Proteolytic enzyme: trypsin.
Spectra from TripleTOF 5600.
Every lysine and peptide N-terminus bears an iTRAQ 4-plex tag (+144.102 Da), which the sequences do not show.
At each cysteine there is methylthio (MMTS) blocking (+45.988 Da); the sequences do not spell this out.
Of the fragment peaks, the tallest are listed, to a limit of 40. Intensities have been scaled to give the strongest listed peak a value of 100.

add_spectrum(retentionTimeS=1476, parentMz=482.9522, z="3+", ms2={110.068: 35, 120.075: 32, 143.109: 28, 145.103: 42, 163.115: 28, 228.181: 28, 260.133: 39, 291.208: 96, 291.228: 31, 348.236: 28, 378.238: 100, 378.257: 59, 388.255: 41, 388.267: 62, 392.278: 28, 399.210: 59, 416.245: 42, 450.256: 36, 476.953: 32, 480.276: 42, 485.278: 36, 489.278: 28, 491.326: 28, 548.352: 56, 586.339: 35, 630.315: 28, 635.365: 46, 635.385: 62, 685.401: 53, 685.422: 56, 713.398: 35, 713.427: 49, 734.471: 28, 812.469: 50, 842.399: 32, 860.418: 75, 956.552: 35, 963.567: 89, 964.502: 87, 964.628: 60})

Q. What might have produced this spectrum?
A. DRPTVVSGLSK - very strong, 99%

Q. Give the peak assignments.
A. 635.385 y5; 399.210 b2-NH3; 548.352 y4; 812.469 b6; 416.245 b2; 260.133 b1; 450.256 b7^2; 713.398 b5; 476.953 precursor-H2O^3; 491.326 y3

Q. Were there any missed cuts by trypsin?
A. The peptide contains none.

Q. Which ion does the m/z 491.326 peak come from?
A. m/z: 491.326 | Ion: y3 | Description: the last 3 residues (LSK), charge 1+

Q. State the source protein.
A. Regulator of chromosome condensation (RCC1) family protein (At1g19880, F4HQZ1), residues 99 to 109; it is shared, with other genes numbering 2.